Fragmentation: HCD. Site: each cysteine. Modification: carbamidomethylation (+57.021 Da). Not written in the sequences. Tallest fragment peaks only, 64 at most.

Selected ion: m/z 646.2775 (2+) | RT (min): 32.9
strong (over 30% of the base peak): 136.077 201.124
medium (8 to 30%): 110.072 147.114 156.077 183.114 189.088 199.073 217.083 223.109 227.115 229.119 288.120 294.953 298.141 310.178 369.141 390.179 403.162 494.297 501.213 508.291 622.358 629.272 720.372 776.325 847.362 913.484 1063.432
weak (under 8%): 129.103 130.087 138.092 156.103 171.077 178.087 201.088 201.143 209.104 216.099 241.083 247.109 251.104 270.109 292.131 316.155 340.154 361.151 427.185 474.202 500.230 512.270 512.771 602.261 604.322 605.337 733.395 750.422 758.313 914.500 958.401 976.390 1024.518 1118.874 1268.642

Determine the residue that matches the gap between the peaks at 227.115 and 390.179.
A residue mass of 163.063, that of tyrosine (Y), matches the observed gap of 163.064.

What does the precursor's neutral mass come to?
By the relation M = (m/z − 1.00728) × 2, M is 1290.540 Da.

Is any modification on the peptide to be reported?
No modifications to list.

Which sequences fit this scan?
DLSEAEEQYAH
Conf.: near certain

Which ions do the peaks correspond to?
156.08 (y1); 227.12 (y2); 390.18 (y3); 776.33 (y6); 847.36 (y7); 1063.43 (y9); 229.12 (b2); 316.16 (b3); 209.10 (y2-H2O); 500.23 (y4-H2O); 501.21 (y4-NH3); 629.27 (y5-H2O); 758.31 (y6-H2O); 958.40 (y8-H2O); 298.14 (b3-H2O); 427.19 (b4-H2O); 201.12 (a2); 189.09 (internal SE-CO); 199.07 (internal SE-H2O); 201.09 (internal EA); 217.08 (internal SE); 270.11 (internal SEA-H2O); 288.12 (internal SEA); 292.13 (internal QY); 110.07 (imm H); 136.08 (imm Y)

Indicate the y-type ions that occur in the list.
y1, y2, y3, y6, y7 and y9.

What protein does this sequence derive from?
Dynein regulatory complex subunit 2 (CCDC65, Q8IXS2), residues 105 to 115.